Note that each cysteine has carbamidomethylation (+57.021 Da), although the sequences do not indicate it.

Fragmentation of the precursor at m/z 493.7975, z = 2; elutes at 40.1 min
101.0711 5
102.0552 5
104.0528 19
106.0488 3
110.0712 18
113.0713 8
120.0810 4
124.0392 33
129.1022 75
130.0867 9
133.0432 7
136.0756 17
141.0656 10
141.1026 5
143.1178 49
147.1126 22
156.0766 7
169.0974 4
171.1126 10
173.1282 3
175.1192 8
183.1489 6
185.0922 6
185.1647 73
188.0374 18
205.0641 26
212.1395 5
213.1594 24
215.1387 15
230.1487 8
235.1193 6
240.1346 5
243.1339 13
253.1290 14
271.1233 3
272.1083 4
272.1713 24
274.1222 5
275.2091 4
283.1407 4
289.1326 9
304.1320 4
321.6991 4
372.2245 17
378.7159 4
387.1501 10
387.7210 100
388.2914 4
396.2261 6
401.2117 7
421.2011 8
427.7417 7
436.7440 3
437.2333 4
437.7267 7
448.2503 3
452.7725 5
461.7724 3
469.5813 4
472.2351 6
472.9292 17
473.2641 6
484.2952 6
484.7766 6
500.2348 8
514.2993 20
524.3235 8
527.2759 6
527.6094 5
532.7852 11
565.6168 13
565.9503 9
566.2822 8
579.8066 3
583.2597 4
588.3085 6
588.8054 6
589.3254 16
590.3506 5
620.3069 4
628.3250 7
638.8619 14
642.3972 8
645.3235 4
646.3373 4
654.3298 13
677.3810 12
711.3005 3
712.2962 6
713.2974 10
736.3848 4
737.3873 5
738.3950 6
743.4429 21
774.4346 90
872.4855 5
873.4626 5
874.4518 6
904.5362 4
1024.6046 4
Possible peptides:
#1 VIPSSDIKK	firm, 99%
Calculated monoisotopic mass: 985.5808 Da
Matched intensity: 37%
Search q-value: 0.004
Protein: Large ribosomal subunit protein uL14 (rplN, A0A139L2W5)
Residues: 46-54
Observed mass: 985.580 Da
Cleavage: one end was not made by the enzyme
Residues the ladder does not order: V1-I2, S5-D6
Peak assignments:
387.7210	y7 2+
774.4346	y7
129.1022	y1-H2O
185.1647	a2
213.1594	b2
147.1126	y1
677.3810	y6
387.1501	int PSSD
130.0867	y1-NH3
500.2348	int PSSDI
628.3250	int PSSDIK
590.3506	y5
378.7159	y7-H2O 2+
275.2091	y2
388.2914	y3

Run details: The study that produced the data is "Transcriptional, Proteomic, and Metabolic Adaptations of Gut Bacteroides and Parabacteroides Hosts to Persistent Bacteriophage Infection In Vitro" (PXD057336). Digestion was done with trypsin. Spectra were recorded on Orbitrap Exploris 480 using HCD fragmentation.